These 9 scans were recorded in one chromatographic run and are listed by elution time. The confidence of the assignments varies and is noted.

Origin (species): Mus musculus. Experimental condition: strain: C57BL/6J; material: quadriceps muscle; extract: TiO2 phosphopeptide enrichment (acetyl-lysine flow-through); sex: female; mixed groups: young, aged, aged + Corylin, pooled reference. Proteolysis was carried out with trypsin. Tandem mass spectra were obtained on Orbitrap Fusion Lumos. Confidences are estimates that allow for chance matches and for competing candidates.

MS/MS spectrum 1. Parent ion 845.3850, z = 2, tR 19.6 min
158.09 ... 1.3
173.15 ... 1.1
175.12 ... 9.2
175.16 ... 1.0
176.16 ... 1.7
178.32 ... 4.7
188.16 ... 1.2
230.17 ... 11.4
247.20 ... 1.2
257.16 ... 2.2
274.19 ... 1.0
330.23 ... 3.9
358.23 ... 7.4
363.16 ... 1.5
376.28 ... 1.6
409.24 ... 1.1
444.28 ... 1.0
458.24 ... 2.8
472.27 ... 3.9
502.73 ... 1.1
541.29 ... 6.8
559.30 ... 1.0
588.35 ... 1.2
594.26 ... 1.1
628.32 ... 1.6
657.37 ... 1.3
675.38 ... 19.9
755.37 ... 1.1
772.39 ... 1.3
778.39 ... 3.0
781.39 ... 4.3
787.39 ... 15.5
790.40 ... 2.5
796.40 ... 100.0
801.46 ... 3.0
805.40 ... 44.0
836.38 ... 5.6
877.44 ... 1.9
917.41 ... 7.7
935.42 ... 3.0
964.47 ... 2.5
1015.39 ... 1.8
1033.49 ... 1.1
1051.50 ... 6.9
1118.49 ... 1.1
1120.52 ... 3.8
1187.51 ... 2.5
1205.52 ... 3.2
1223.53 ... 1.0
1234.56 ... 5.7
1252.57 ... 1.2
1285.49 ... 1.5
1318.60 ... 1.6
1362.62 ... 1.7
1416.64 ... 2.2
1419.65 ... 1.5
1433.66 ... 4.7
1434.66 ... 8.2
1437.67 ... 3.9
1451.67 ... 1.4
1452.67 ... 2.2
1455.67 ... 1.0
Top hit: (+229.16)-QNS(+79.97)SSSDSGGSIVR
Match probability: 80%
Competing matches: (+229.16)-QNSS(+79.97)SSDSGGSIVR (confidence 15%)
Localization is not certain.
Neutral mass: 1688.755 Da
Assigned peaks (best match): {"175.12": "y1", "274.19": "y2", "588.35": "y6", "675.38": "y7", "790.40": "y8", "877.44": "y9", "964.47": "y10", "1051.50": "y11", "358.23": "b1", "472.27": "b2", "1015.39": "b7", "158.09": "y1-NH3", "257.16": "y2-NH3", "657.37": "y7-H2O", "772.39": "y8-H2O", "1033.49": "y11-H2O", "1120.52": "y12-H3PO4", "1234.56": "y13-H3PO4", "541.29": "b3-H3PO4", "628.32": "b4-H3PO4", "917.41": "b7-H3PO4", "1118.49": "b10-H3PO4", "1205.52": "b11-H3PO4", "1285.49": "b11-H2O", "1318.60": "b12-H3PO4", "330.23": "a1", "444.28": "a2", "796.40": "parent-H3PO4++", "836.38": "parent-H2O++", "230.17": "tag ion"}

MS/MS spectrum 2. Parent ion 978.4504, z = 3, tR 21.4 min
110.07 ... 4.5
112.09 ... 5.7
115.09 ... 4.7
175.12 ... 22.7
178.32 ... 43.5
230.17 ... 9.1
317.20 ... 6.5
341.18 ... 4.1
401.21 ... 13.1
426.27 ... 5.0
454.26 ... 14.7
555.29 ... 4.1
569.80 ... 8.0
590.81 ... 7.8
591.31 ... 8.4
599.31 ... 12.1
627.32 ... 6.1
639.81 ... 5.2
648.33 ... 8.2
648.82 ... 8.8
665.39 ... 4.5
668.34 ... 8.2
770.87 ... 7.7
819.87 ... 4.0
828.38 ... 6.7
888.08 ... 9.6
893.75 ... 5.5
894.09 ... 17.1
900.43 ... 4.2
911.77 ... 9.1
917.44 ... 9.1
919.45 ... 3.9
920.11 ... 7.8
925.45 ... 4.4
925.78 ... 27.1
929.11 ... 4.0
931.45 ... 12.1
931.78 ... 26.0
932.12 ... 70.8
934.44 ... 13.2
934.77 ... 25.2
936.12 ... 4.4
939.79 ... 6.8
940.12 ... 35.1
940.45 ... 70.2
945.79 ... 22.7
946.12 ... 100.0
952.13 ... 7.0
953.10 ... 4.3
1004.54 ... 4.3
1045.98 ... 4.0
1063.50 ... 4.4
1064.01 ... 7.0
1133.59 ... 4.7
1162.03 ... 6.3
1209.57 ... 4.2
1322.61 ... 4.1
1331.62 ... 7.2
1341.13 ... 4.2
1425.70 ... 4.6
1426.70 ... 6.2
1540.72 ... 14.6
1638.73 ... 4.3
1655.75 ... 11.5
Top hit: (+229.16)-SHPRPAEEYEDDAERRS(+79.97)PTPER
Match probability: 98%
Error: -0.3 ppm
Explained intensity: 29%
Neutral mass: 2932.329 Da
Residues the ladder does not order: P3-E7, A13-S17, P18-T19, P20-E21
Assigned peaks: {"175.12": "y1", "401.21": "y3", "599.31": "y5", "639.81": "y10++", "317.20": "b1", "454.26": "b2", "1004.54": "b7", "1133.59": "b8", "648.82": "b9++", "1425.70": "b10", "1540.72": "b11", "770.87": "b11++", "1655.75": "b12", "828.38": "b12++", "668.34": "y6-H3PO4", "555.29": "y9-H3PO4++", "590.81": "y10-H3PO4++", "648.33": "y11-H3PO4++", "1638.73": "b12-NH3", "819.87": "b12-NH3++", "426.27": "a2", "945.79": "parent-H3PO4+++", "110.07": "imm(H)", "112.09": "imm(R-NH3)", "230.17": "tag ion", "591.31": "y10-H3PO4++ isotope", "1426.70": "b10 isotope"}

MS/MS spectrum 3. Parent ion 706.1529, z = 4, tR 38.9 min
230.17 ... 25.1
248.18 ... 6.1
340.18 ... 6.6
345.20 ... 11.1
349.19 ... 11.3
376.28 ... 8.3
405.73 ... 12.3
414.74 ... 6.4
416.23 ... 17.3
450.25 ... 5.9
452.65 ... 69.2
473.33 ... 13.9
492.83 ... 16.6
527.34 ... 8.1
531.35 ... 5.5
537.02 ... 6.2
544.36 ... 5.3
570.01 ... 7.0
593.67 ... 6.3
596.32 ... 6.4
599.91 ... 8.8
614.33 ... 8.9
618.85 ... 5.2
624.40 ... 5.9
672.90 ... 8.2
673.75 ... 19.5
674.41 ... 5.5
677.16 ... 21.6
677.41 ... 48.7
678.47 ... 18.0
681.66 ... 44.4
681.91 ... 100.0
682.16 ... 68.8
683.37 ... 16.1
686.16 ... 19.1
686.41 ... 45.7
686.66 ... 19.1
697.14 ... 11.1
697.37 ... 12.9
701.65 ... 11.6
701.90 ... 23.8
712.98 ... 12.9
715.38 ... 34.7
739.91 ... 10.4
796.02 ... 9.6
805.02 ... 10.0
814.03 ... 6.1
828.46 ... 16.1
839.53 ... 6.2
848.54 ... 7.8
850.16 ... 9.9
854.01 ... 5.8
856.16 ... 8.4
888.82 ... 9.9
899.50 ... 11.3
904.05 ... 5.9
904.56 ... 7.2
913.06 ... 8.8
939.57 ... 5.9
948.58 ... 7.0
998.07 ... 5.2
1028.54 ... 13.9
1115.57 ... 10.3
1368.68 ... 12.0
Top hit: (+229.16)-DAPTTLAESPSS(+79.97)PK(+229.16)K(+229.16)APK(+229.16)
Match probability: 95%
Error: +0.5 ppm
Explained intensity: 59%
Neutral mass: 2820.582 Da
Residues the ladder does not order: P3-T4, P10-S12, P13-K15
Assigned peaks: {"376.28": "y1", "473.33": "y2", "544.36": "y3", "678.47": "y6++", "452.65": "y6+++", "854.01": "y9++", "345.20": "b1", "416.23": "b2", "614.33": "b4", "715.38": "b5", "828.46": "b6", "899.50": "b7", "1028.54": "b8", "1115.57": "b9", "712.98": "y7-H3PO4++", "805.02": "y9-H3PO4++", "848.54": "y10-H3PO4++", "913.06": "y11-H3PO4++", "948.58": "y12-H3PO4++", "596.32": "b4-H2O", "697.37": "b5-H2O", "1368.68": "b12-H3PO4", "681.66": "parent-H3PO4++++", "701.65": "parent-H2O++++", "701.90": "parent-NH3++++", "230.17": "tag ion", "681.91": "parent-H3PO4++++ isotope", "682.16": "parent-H3PO4++++ 2nd isotope"}

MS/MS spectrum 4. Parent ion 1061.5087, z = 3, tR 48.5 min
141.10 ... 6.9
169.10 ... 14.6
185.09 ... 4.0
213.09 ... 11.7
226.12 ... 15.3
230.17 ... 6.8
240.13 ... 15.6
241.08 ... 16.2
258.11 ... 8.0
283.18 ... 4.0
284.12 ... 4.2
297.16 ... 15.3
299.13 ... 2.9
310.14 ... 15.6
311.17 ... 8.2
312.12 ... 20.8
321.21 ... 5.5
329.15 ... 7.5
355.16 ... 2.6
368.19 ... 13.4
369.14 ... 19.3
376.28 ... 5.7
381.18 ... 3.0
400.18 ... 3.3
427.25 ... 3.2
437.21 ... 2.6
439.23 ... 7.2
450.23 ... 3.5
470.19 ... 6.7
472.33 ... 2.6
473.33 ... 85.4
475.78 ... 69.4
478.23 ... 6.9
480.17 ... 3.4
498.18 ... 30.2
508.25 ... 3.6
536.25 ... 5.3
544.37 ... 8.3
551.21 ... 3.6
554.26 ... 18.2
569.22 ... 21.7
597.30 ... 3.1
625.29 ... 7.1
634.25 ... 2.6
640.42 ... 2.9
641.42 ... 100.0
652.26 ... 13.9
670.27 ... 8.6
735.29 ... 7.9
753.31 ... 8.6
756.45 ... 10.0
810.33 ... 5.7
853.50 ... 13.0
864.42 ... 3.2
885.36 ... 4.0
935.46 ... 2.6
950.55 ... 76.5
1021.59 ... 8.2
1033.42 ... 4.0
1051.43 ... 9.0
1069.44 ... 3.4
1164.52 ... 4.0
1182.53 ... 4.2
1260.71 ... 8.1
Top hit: (+42.01)-S(+79.97)EAGEATTGGTTLPQAAADAPAAAPPDPAPK(+229.16)
Match probability: 99%
Error: +0.7 ppm
Explained intensity: 85%
Neutral mass: 3181.504 Da
Residues the ladder does not order: S1-A20, P21-A23
Assigned peaks: {"376.28": "y1", "473.33": "y2", "544.37": "y3", "641.42": "y4", "321.21": "y4++", "756.45": "y5", "853.50": "y6", "427.25": "y6++", "950.55": "y7", "475.78": "y7++", "1021.59": "y8", "1260.71": "y11", "241.08": "b2-H3PO4", "312.12": "b3-H3PO4", "369.14": "b4-H3PO4", "498.18": "b5-H3PO4", "569.22": "b6-H3PO4", "670.27": "b7-H3PO4", "885.36": "b10-H3PO4", "141.10": "internal AP-CO", "169.10": "internal AP", "185.09": "internal PD-CO", "213.09": "internal PD", "226.12": "internal PQ", "240.13": "internal APA", "258.11": "internal EAG", "284.12": "internal DAP", "297.16": "internal PQA", "310.14": "internal PPD", "311.17": "internal APAA", "329.15": "internal AGEA", "355.16": "internal ADAP", "368.19": "internal PQAA", "381.18": "internal APPD", "439.23": "internal PQAAA", "478.23": "internal PPDPA", "554.26": "internal PQAAAD", "230.17": "tag ion"}

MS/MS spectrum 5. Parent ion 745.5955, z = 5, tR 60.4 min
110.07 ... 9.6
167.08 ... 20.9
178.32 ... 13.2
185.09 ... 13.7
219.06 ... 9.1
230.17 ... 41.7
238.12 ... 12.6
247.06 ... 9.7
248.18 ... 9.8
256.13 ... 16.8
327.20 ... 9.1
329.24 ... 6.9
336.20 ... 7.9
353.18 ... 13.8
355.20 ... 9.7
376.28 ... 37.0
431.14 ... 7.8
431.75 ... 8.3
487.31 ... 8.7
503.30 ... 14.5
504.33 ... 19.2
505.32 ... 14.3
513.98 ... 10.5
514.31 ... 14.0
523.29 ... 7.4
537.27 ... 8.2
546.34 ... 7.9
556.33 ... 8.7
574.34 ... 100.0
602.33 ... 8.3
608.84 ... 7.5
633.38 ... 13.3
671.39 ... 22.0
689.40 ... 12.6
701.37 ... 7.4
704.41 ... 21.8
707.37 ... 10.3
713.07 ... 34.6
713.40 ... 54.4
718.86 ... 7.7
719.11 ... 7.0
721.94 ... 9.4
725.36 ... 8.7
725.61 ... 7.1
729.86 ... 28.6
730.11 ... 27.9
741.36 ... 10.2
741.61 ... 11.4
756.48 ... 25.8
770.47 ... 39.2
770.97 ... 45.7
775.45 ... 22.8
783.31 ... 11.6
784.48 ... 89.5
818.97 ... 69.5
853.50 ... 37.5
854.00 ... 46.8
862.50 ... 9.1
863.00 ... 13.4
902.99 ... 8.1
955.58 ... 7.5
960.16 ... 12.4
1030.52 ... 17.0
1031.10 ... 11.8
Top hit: (+229.16)-VSSAPIPC(+45.99)PSPSPAPSAVPS(+79.97)PPK(+229.16)NVAAEQK(+229.16)
Match probability: 50%
Competing matches: (+229.16)-VSSAPIPC(+45.99)PS(+79.97)PSPAPSAVPSPPK(+229.16)NVAAEQK(+229.16) (confidence 20%); (+229.16)-VSSAPIPC(+45.99)PSPS(+79.97)PAPSAVPSPPK(+229.16)NVAAEQK(+229.16) (confidence 15%)
Localization is not certain.
Neutral mass: 3722.941 Da
Assigned peaks (best match): {"376.28": "y1", "504.33": "y2", "633.38": "y3", "704.41": "y4", "775.45": "y5", "721.94": "y9++", "770.47": "y10++", "513.98": "y10+++", "329.24": "b1", "503.30": "b3", "574.34": "b4", "671.39": "b5", "784.48": "b6", "1030.52": "b8", "487.31": "y2-NH3", "853.50": "y12-H3PO4++", "556.33": "b4-H2O", "546.34": "a4", "756.48": "a6", "238.12": "internal SAP-H2O", "256.13": "internal SAP", "353.18": "internal PSPA", "355.20": "internal PSAV", "431.14": "internal PC(+45.99)PS", "523.29": "internal PAPSAV", "537.27": "internal PSPSPA", "230.17": "tag ion", "514.31": "y10+++ isotope", "770.97": "y10++ isotope", "854.00": "y12-H3PO4++ isotope"}

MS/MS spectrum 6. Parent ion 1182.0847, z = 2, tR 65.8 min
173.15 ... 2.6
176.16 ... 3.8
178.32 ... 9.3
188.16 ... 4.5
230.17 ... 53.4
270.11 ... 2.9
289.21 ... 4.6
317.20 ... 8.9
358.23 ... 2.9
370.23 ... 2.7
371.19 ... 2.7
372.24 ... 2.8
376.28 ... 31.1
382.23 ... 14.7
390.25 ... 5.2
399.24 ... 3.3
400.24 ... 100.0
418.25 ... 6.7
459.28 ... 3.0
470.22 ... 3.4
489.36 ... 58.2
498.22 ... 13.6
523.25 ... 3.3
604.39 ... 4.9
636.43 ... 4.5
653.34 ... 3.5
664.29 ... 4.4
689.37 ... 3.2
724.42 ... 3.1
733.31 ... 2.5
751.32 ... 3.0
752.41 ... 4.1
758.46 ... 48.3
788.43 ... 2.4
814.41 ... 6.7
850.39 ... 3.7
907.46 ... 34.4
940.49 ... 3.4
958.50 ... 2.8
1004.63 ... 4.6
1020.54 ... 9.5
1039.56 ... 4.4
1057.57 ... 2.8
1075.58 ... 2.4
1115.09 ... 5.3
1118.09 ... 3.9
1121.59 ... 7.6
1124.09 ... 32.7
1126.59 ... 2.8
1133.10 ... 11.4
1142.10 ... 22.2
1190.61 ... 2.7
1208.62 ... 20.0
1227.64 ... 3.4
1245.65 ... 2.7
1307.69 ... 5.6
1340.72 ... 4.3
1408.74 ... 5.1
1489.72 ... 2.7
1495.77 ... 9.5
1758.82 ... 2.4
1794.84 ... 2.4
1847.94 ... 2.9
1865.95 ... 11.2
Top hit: (+229.16)-ST(+79.97)PSSVSTVSTIC(+45.99)PGDLK(+229.16)
Match probability: 95%
Error: -0.8 ppm
Explained intensity: 71%
Neutral mass: 2362.155 Da
Residues the ladder does not order: P3-V6, P14-G15
Assigned peaks: {"376.28": "y1", "489.36": "y2", "604.39": "y3", "758.46": "y5", "907.46": "y6", "1020.54": "y7", "1121.59": "y8", "1208.62": "y9", "1307.69": "y10", "1408.74": "y11", "1495.77": "y12", "1865.95": "y16", "317.20": "b1", "498.22": "b2", "1190.61": "y9-H2O", "1847.94": "y16-H2O", "400.24": "b2-H3PO4", "664.29": "b4-H2O", "751.32": "b5-H2O", "850.39": "b6-H2O", "958.50": "b8-H3PO4", "1057.57": "b9-H3PO4", "1245.65": "b11-H3PO4", "289.21": "a1", "470.22": "a2", "1133.10": "parent-H3PO4++", "270.11": "internal PGD", "371.19": "internal PSSV", "230.17": "tag ion"}

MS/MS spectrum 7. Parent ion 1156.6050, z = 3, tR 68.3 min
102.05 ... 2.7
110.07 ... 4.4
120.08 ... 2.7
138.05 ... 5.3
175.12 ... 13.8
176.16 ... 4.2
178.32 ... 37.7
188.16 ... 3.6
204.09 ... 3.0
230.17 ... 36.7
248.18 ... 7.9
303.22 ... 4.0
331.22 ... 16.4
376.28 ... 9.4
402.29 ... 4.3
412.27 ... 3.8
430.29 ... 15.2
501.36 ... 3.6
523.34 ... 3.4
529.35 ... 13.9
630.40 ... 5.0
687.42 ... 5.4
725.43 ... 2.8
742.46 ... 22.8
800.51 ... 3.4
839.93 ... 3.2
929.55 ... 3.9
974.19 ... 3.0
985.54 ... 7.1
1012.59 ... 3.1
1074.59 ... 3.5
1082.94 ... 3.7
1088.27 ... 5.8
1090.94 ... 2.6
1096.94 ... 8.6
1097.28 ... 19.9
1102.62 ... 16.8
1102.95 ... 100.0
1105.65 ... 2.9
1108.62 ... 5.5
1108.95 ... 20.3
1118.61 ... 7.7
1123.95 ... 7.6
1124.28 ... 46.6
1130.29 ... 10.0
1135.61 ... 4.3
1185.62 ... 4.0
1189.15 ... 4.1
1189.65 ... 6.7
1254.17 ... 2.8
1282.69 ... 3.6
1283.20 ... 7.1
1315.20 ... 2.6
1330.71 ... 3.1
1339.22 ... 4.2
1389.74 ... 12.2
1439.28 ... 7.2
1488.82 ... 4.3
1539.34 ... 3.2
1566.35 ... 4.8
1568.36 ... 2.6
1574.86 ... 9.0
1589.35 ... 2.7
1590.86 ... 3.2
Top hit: (+229.16)-TVVTGIEM(+15.99)FHK(+229.16)S(+79.97)LERAEAGDNLGALVR
Match probability: 90%
Error: -3.4 ppm
Explained intensity: 31%
Neutral mass: 3466.793 Da
Residues the ladder does not order: M8-R15, A16-E17, A18-D20, N21-V26
Assigned peaks: {"175.12": "y1", "742.46": "y7", "985.54": "y10", "1185.62": "y12", "331.22": "b1", "430.29": "b2", "529.35": "b3", "630.40": "b4", "687.42": "b5", "800.51": "b6", "929.55": "b7", "725.43": "y7-NH3", "412.27": "b2-H2O", "1012.59": "b8-CH4SO", "303.22": "a1", "402.29": "a2", "501.36": "a3", "1123.95": "parent-H3PO4+++", "102.05": "imm(E)", "110.07": "imm(H)", "120.08": "imm(F)", "230.17": "tag ion"}

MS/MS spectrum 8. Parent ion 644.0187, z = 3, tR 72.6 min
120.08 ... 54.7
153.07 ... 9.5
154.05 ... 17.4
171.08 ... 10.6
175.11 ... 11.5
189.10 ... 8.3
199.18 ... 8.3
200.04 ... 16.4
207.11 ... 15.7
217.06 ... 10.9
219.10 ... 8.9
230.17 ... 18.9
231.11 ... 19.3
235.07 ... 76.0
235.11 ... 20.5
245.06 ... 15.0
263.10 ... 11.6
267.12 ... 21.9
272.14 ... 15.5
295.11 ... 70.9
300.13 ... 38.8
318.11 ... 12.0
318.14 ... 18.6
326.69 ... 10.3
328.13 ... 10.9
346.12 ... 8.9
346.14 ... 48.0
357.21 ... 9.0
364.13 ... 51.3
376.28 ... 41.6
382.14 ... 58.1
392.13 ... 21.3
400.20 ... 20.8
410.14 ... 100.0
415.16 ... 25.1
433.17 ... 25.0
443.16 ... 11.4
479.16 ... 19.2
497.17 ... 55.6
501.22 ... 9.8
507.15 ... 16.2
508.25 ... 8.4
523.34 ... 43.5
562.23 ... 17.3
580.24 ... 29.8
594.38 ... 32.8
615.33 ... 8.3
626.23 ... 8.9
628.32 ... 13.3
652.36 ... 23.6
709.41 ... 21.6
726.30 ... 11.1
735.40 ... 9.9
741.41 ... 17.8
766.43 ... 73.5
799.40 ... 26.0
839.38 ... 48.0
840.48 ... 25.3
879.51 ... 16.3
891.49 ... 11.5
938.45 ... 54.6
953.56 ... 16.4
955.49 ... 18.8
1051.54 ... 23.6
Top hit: (+229.16)-NQS(+79.97)SLVLIGDAFK(+229.16)
Match probability: 70%
Competing matches: (+229.16)-NQSS(+79.97)LVLIGDAFK(+229.16) (confidence 30%)
Localization is not certain.
Neutral mass: 1929.034 Da
Assigned peaks (best match): {"376.28": "y1", "523.34": "y2", "594.38": "y3", "709.41": "y4", "766.43": "y5", "879.51": "y6", "726.30": "b4", "839.38": "b5", "938.45": "b6", "1051.54": "b7", "628.32": "b4-H3PO4", "741.41": "b5-H3PO4", "840.48": "b6-H3PO4", "953.56": "b7-H3PO4", "120.08": "imm(F)", "230.17": "tag ion"}

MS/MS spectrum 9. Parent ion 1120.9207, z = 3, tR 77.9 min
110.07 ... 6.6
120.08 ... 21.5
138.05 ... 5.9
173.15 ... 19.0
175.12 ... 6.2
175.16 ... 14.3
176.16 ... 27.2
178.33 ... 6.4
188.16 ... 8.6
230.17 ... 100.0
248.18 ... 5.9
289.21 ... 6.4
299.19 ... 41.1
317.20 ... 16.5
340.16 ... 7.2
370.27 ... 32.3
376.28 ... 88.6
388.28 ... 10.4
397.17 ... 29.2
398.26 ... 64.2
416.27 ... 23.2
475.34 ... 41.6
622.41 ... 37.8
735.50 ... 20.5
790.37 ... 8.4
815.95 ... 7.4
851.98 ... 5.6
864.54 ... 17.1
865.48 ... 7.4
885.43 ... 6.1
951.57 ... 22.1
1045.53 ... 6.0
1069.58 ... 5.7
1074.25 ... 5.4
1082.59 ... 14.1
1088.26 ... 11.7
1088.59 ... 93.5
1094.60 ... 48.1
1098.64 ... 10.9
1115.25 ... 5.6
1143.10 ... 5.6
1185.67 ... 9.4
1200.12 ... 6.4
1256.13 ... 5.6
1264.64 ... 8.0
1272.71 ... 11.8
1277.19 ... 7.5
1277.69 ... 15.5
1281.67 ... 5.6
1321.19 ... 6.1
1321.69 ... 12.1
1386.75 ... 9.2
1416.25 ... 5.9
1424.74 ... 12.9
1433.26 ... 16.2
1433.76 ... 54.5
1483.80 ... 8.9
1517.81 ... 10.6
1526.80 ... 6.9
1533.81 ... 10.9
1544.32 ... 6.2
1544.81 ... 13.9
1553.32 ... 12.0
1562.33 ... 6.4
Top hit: (+229.16)-S(+79.97)VPNTPLRPNQQSVFNSSFSELFVK(+229.16)
Match probability: 85%
Competing matches: (+229.16)-SVPNT(+79.97)PLRPNQQSVFNSSFSELFVK(+229.16) (confidence 15%)
Localization is not certain.
Error: +2.4 ppm
Explained intensity: 53%
Neutral mass: 3359.740 Da
Residues the ladder does not order: P3-T5, P6-V14
Assigned peaks (best match): {"376.28": "y1", "475.34": "y2", "622.41": "y3", "735.50": "y4", "864.54": "y5", "951.57": "y6", "1098.64": "y7", "1185.67": "y8", "1272.71": "y9", "1386.75": "y10", "1533.81": "y11", "1277.19": "y20++", "1433.26": "y23++", "397.17": "b1", "1424.74": "y23-NH3++", "398.26": "b2-H3PO4", "790.37": "b5-H2O", "815.95": "b13-H3PO4++", "865.48": "b14-H3PO4++", "1200.12": "b20-H3PO4++", "1264.64": "b21-H3PO4++", "1321.19": "b22-H3PO4++", "1088.26": "parent-H3PO4+++", "1115.25": "parent-NH3+++", "340.16": "internal PNQ", "120.08": "imm(F)", "230.17": "tag ion", "1277.69": "y20++ isotope", "1321.69": "b22-H3PO4++ isotope"}